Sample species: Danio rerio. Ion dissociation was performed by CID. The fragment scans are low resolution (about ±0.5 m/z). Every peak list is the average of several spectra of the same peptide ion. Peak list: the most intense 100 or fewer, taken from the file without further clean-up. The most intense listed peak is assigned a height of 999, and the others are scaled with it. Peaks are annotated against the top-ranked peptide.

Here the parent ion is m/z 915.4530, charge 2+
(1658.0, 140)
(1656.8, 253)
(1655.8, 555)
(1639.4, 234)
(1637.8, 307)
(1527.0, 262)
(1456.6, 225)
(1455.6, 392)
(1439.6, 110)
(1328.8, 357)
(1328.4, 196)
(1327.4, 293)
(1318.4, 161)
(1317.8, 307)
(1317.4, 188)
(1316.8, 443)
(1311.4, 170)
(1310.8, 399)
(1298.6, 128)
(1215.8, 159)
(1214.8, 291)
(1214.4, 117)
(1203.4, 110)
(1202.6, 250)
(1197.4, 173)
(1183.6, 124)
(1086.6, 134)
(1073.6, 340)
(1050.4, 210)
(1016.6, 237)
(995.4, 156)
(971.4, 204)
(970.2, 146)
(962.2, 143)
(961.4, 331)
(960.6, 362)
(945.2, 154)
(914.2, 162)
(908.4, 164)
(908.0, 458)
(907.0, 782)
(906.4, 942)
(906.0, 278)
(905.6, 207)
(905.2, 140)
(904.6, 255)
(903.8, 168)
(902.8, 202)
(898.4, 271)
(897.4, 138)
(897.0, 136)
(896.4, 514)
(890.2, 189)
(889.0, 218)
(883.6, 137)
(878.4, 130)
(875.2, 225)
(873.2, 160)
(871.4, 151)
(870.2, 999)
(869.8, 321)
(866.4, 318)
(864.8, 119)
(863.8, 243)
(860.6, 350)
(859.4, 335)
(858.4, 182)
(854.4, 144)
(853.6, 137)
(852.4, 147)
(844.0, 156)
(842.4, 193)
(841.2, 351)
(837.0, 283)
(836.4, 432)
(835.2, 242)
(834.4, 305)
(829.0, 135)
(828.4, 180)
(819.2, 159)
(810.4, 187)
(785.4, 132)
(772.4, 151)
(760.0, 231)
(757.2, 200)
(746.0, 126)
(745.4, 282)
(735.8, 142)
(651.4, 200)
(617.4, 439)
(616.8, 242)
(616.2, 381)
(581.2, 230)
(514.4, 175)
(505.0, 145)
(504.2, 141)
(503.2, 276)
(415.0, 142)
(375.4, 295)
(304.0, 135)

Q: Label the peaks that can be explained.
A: 304.0 (y2), 375.4 (y3), 503.2 (y4), 616.2 (y5), 745.4 (y6), 859.4 (y7), 960.6 (y8), 1073.6 (y9), 1316.8 (y11), 772.4 (y13++), 836.4 (y14++), 514.4 (b5), 757.2 (b7), 870.2 (b8), 971.4 (b9), 1214.4 (b11), 1455.6 (b13), 1655.8 (b15), 1183.6 (y10-H2O), 1298.6 (y11-H2O), 852.4 (b8-H2O), 1637.8 (b15-H2O), 906.4 (precursor-H2O++), 1456.6 (b13 isotope), 1656.8 (b15 isotope)

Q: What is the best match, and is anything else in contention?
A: {"SAQQVDQLTNELQAER": "very strong, 99%"}